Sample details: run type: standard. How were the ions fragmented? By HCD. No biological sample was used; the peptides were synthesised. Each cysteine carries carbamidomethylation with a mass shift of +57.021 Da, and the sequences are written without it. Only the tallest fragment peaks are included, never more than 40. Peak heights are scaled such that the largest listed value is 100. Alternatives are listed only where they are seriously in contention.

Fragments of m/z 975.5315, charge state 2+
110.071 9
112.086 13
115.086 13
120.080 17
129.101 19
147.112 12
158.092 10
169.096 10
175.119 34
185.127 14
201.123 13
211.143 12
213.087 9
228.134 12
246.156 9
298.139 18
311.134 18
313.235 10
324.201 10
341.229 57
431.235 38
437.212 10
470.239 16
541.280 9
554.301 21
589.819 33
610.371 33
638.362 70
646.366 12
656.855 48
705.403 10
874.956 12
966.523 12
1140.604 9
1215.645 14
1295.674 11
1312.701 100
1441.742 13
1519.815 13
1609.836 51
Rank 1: LARPAEPPFQALVEAAGGR
How sure: very strong
Other possibilities: -
Modifications: none
Chemical formula: C87H140N26O25
Monoisotopic mass: 1949.0483 Da
Precursor mass error: +0.1 ppm
Cleavages seen: 10 of 18
Stretches of unproven order: L1-A2, P4-A5, P8-Q10, V13-E14, A15-G18
Fragment assignments:
* 175.119 = y1
* 431.235 = y5
* 1215.645 = y12
* 1312.701 = y13
* 656.855 = y13^2
* 1441.742 = y14
* 1609.836 = y16
* 185.127 = b2
* 341.229 = b3
* 638.362 = b6
* 554.301 = b10^2
* 589.819 = b11^2
* 646.366 = b12^2
* 1519.815 = b14
* 158.092 = y1-NH3
* 1295.674 = y13-NH3
* 874.956 = y17-NH3^2
* 324.201 = b3-NH3
* 313.235 = a3
* 610.371 = a6
* 966.523 = precursor-H2O^2
* 169.096 = PA internal
* 298.139 = PAE internal
* 470.239 = PPFQ internal
* 541.280 = PPFQA internal
* 112.086 = imm. R-NH3
* 120.080 = imm. F